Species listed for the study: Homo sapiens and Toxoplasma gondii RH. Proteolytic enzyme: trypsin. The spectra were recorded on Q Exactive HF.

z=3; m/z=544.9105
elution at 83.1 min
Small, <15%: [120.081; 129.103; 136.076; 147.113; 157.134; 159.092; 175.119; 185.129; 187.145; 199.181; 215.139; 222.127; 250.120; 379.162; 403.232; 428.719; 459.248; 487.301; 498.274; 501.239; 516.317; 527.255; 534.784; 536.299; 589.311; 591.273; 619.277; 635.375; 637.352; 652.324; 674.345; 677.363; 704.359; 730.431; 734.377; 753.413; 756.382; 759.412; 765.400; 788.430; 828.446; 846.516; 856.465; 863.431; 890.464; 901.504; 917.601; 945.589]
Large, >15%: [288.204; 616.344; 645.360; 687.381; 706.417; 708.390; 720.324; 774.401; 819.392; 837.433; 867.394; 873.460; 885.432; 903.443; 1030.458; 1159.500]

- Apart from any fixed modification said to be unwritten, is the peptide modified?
  Yep: carbamidomethylation on C10.

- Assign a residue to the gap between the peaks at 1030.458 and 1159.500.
  The gap amounts to 129.042; the matching residue is glutamate (E) at residue mass 129.043.

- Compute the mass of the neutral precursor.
  The neutral mass is 1631.710 Da, from (m/z − 1.00728) × 3.

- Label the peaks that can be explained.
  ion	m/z
y1 +R	175.12
y3 +FH	459.25
y4 +C[+57.0215]	619.28
y5 +T	720.32
y6 +F	867.39
y7 +Y	1030.46
y8 +E	1159.50
Imm-F	120.08
Imm-Y	136.08

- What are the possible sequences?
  {"VSASEEYFTC[+57.0215]FHR": "99%"}
Likely co-fragmented peptide: TLWAEGGVVR (2+), giving b2 215.14, y5 487.30, y6 616.34, y7 687.38, y8 873.46